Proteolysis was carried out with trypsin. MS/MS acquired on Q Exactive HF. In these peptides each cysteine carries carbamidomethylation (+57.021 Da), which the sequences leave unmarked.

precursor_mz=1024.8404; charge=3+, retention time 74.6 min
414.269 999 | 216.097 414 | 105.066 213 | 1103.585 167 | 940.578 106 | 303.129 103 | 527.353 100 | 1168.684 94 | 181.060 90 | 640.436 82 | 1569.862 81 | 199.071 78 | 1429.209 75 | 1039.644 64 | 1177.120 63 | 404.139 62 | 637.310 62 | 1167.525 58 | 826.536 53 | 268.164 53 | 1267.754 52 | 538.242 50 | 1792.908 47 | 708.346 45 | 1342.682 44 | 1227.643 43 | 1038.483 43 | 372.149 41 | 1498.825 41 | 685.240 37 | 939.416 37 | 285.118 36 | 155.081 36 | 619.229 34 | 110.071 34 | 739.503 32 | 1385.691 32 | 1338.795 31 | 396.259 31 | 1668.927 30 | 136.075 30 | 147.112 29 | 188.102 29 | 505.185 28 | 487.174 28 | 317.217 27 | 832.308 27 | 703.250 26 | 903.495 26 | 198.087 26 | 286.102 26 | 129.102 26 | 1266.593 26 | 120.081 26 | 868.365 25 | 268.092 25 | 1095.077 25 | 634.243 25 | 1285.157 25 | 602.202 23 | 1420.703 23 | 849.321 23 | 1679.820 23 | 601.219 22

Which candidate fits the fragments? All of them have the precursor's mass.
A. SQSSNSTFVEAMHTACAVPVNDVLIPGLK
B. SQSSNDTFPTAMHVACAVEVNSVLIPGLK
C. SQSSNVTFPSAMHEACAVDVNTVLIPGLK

Candidate B, SQSSNDTFPTAMHVACAVEVNSVLIPGLK. Match counts for b and y ions: 12 for A, 25 for B and 17 for C.

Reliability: 0.99
Assigned peaks: {"110.071": "imm H", "120.081": "imm F", "129.102": "y1-H2O", "147.112": "y1", "155.081": "int. PG", "188.102": "a2", "198.087": "b2-H2O", "199.071": "b2-NH3", "216.097": "b2", "268.164": "int. IPG", "285.118": "b3-H2O", "286.102": "b3-NH3", "303.129": "b3", "317.217": "y3", "372.149": "b4-H2O", "396.259": "y4-H2O", "404.139": "int. SSND", "414.269": "y4", "487.174": "b5-NH3", "527.353": "y5", "538.242": "int. PTAMH", "601.219": "b6-H2O", "602.202": "b6-NH3", "619.229": "b6", "637.310": "int. PTAMHV", "640.436": "y6", "703.250": "b7-NH3", "739.503": "y7", "826.536": "y8", "903.495": "y17^2", "940.578": "y9", "1039.644": "y10", "1095.077": "y21-NH3^2", "1103.585": "y21^2", "1168.684": "y11", "1177.120": "y22^2", "1227.643": "y23^2", "1267.754": "y12", "1285.157": "y24^2", "1338.795": "y13", "1385.691": "y26^2", "1420.703": "y27-NH3^2", "1429.209": "y27^2", "1498.825": "y14", "1569.862": "y15", "1668.927": "y16"}